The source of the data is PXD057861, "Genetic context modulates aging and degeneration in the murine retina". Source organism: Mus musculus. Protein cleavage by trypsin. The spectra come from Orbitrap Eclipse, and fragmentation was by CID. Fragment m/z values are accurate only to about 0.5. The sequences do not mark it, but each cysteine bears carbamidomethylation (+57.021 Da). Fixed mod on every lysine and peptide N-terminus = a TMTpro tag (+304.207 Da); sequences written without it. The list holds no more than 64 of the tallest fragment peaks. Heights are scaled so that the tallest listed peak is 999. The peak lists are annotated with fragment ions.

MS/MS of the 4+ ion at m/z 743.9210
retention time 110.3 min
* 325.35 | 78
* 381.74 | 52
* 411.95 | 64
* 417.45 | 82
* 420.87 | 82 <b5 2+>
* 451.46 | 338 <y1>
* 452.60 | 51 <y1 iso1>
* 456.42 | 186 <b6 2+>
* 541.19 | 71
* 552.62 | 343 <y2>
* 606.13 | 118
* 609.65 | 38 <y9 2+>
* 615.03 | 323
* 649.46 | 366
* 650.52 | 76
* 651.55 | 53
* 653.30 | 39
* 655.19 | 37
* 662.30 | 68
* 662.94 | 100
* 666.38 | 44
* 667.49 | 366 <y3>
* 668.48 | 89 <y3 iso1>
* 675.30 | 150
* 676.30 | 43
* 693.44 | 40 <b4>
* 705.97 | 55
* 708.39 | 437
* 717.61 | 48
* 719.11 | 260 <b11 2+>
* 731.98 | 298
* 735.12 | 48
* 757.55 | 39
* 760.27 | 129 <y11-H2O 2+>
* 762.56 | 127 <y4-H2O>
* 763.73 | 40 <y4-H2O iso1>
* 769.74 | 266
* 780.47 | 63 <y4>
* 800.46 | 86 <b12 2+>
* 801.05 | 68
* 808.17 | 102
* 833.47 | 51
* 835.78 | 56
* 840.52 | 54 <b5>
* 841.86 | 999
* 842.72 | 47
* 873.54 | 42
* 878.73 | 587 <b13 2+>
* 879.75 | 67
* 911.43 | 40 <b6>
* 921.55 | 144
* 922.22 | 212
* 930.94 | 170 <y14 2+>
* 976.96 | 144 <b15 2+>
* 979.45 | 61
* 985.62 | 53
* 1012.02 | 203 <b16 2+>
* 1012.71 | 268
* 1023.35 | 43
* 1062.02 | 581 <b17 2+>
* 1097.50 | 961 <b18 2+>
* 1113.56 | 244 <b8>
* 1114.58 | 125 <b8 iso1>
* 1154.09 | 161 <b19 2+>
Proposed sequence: ATESFASDPILYRPVAVALDTK, probability 99%
Formula: C123[13C]14H220N28[15N]4O40
Mass error: +1.1 ppm
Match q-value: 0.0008
Species: Mus musculus
Cleavage: one end was not made by the enzyme